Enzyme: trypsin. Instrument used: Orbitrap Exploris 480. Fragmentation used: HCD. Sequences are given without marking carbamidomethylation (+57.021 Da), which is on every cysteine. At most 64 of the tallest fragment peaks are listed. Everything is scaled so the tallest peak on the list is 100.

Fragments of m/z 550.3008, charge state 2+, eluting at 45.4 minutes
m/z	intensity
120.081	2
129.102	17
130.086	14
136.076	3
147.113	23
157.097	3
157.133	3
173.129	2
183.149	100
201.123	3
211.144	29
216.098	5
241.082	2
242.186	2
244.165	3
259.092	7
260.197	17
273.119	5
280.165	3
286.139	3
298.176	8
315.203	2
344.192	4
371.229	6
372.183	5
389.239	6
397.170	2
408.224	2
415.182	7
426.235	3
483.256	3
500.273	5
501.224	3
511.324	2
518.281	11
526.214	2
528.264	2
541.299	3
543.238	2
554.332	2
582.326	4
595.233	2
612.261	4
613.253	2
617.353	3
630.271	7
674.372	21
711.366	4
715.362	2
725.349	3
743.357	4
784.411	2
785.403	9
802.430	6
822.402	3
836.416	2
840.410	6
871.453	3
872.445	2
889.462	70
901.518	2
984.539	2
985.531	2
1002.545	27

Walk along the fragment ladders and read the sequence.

For precursor m/z 550.3008 and charge 2+: neutral mass 1098.587 Da.

From the C-terminus, the y series, with water plus one proton (19.018) as its origin:
y1 147.113: +128.095 = K
y2 260.197: +113.084 = L/I
y3 389.239: +129.042 = E
y4 518.281: +129.042 = E
y5 617.353: +99.072 = V
y6 674.372: +57.019 = G
y7 802.430: +128.058 = Q
y8 889.462: +87.032 = S
y9 1002.545: +113.083 = L/I
How far from the last y ion to MH+? 97.05 = P

b ions, from the N-terminus, starting at a proton (1.007):
b2 211.144: +210.137 = a gap that could be L/I + P
b3 298.176: +87.032 = S
b4 426.235: +128.059 = Q
b5 483.256: +57.021 = G
b6 582.326: +99.070 = V
b7 711.366: +129.040 = E
b8 840.410: +129.044 = E
(MH+ - H2O) less the final b ion: 241.17 = a gap that could be K + L/I

Peptide: PLSQGVEEIK | calculated mass: 1098.592 Da. These steps cannot tell L from I.

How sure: very strong, 99%
Explained peaks: 147.11 y1; 260.20 y2; 389.24 y3; 518.28 y4; 617.35 y5; 674.37 y6; 802.43 y7; 889.46 y8; 1002.55 y9; 211.14 b2; 298.18 b3; 426.24 b4; 483.26 b5; 582.33 b6; 711.37 b7; 840.41 b8; 129.10 y1-H2O; 130.09 y1-NH3; 242.19 y2-H2O; 371.23 y3-H2O; 500.27 y4-H2O; 785.40 y7-NH3; 871.45 y8-H2O; 984.54 y9-H2O; 280.17 b3-H2O; 408.22 b4-H2O; 822.40 b8-H2O; 183.15 a2; 554.33 a6; 541.30 precursor-H2O²⁺; 157.10 internal GV; 173.13 internal LS-CO; 201.12 internal LS; 216.10 internal SQ; 241.08 internal EE-H2O; 259.09 internal EE; 273.12 internal SQG; 286.14 internal GVE; 415.18 internal GVEE